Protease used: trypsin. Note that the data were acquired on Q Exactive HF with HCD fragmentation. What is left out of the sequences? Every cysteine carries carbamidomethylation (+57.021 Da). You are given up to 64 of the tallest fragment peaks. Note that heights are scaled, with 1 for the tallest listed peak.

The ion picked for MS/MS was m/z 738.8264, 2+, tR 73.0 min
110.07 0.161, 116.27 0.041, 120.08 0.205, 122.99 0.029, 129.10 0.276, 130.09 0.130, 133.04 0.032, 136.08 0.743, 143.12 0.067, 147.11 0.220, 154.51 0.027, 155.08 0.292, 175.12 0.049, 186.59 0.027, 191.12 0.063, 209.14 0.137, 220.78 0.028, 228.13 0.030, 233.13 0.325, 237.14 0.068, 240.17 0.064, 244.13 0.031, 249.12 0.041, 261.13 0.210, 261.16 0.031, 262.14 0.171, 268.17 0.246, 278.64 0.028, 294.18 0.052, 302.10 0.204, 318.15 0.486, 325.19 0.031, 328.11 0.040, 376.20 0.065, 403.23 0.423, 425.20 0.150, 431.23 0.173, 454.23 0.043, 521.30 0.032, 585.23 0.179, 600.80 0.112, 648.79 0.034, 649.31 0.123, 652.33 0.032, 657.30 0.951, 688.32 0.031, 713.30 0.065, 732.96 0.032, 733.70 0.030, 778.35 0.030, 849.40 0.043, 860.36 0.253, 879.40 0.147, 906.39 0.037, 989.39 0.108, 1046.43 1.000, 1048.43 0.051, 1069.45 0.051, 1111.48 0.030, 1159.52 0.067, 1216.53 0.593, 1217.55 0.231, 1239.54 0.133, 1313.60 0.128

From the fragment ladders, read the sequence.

The precursor at m/z 738.8264, charge 2+, has a neutral mass of 1475.638 Da.

y ions read from the C-terminal end; the starting point is water plus a proton (19.018):
y1 147.11: +128.09 = K
y2 262.14: +115.03 = D
y3 425.20: +163.06 = Y
y4 585.23: +160.03 = C(+57.02)
y5 713.30: +128.07 = Q
y6 860.36: +147.06 = F
y7 989.39: +129.03 = E
y8 1046.43: +57.04 = G
y9 1159.52: +113.09 = L/I
y10 1216.53: +57.01 = G
y11 1313.60: +97.07 = P
End of the y ladder to MH+: 163.05 = Y

Starting from a proton (1.007), the b series reads from the N-terminus:
b2 261.13: +260.12 = maybe L/I + M(+15.99), or P + Y; order not shown
b3 318.15: +57.02 = G
b4 431.23: +113.08 = L/I

Spectrum assigned to YPGIGEFQCYDK (calc. 1475.639 Da). The masses do not tell L from I, so that choice is not read from the ladders.

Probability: 99%
Ion assignments: 147.11 is y1; 262.14 is y2; 425.20 is y3; 585.23 is y4; 713.30 is y5; 860.36 is y6; 989.39 is y7; 1046.43 is y8; 1159.52 is y9; 1216.53 is y10; 1313.60 is y11; 657.30 is y11^2; 261.13 is b2; 318.15 is b3; 431.23 is b4; 129.10 is y1-H2O; 130.09 is y1-NH3; 244.13 is y2-H2O; 648.79 is y11-NH3^2; 233.13 is a2; 403.23 is a4; 155.08 is int. PG; 228.13 is int. GIG; 268.17 is int. PGI; 325.19 is int. PGIG; 120.08 is F immonium; 133.04 is C(cam) immonium; 136.08 is Y immonium